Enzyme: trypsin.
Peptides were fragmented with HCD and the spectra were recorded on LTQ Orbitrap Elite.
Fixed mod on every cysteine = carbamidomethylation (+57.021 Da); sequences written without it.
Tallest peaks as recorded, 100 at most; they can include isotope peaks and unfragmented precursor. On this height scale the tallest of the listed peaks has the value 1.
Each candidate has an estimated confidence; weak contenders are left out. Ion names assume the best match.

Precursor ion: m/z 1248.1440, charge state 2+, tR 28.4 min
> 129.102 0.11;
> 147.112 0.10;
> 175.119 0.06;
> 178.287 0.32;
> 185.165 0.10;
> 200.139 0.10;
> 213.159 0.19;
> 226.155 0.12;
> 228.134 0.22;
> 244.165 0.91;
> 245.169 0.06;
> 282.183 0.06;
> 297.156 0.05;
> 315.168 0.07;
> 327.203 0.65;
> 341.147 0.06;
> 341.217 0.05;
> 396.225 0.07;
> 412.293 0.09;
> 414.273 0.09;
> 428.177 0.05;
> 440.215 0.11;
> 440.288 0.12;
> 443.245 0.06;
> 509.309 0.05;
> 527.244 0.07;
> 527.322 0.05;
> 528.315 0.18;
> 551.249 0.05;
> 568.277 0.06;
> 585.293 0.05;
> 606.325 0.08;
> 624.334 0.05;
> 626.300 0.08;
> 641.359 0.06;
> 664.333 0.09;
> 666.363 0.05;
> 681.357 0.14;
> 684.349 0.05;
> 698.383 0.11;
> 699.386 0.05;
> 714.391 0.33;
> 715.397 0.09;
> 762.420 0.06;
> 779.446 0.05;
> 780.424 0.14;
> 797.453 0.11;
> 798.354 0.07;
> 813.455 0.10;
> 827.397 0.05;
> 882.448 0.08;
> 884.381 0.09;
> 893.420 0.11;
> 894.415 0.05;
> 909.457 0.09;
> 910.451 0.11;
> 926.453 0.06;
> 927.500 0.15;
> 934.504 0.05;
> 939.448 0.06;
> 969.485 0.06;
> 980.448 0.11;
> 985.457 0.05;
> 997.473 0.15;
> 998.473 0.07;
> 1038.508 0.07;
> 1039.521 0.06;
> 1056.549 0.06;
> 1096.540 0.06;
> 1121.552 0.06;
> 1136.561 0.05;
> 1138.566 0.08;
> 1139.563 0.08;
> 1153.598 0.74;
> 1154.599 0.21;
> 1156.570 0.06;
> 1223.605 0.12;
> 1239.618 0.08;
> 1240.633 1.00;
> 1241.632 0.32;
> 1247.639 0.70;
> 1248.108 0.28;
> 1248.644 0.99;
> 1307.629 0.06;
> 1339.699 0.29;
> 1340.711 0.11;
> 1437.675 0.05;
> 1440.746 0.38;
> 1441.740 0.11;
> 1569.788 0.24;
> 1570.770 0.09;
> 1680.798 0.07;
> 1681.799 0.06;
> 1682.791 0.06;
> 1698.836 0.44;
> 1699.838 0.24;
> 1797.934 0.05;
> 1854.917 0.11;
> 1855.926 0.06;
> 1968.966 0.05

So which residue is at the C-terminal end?
Lysine (K).

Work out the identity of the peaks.
| m/z | ion |
|---|---|
| 147.112 | y1 |
| 244.165 | y2 |
| 414.273 | y4 |
| 528.315 | y5 |
| 714.391 | y6 |
| 813.455 | y7 |
| 927.500 | y8 |
| 1056.549 | y9 |
| 1153.598 | y10 |
| 1240.633 | y11 |
| 1339.699 | y12 |
| 1440.746 | y13 |
| 1569.788 | y14 |
| 1698.836 | y15 |
| 1854.917 | y17 |
| 1968.966 | y18 |
| 213.159 | b2 |
| 327.203 | b3 |
| 440.288 | b4 |
| 527.322 | b5 |
| 641.359 | b6 |
| 698.383 | b7 |
| 797.453 | b8 |
| 1156.570 | b11 |
| 129.102 | y1-H2O |
| 226.155 | y2-H2O |
| 1136.561 | y10-NH3 |
| 1223.605 | y11-NH3 |
| 509.309 | b5-H2O |
| 624.334 | b6-NH3 |
| 681.357 | b7-NH3 |
| 779.446 | b8-H2O |
| 780.424 | b8-NH3 |
| 909.457 | b9-NH3 |
| 1038.508 | b10-NH3 |
| 1138.566 | b11-H2O |
| 185.165 | a2 |
| 412.293 | a4 |
| 1239.618 | prec-NH3²⁺ |
| 200.139 | LN-CO internal |
| 228.134 | LN internal |
| 297.156 | NLS-H2O internal |
| 315.168 | NLS internal |
| 341.147 | PEN internal |
| 341.217 | LNL internal |
| 428.177 | SPEN internal |
| 440.215 | PENV internal |
| 245.169 | y2 M+1 |
| 699.386 | b7 M+1 |
| 715.397 | y6 M+1 |
| 1139.563 | b11-H2O M+1 |
| 1154.599 | y10 M+1 |
| 1241.632 | y11 M+1 |
| 1340.711 | y12 M+1 |
| 1441.740 | y13 M+1 |
| 1699.838 | y15 M+1 |
| 1855.926 | y17 M+1 |

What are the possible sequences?
VLNLSNGVEETVSPENVWNGIPK
Confidence: secure

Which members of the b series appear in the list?
b2, b3, b4, b5, b6, b7, b8 and b11.

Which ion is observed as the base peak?
m/z 1240.633 corresponds to y11, i.e. the last 11 residues (SPENVWNGIPK), charge 1+.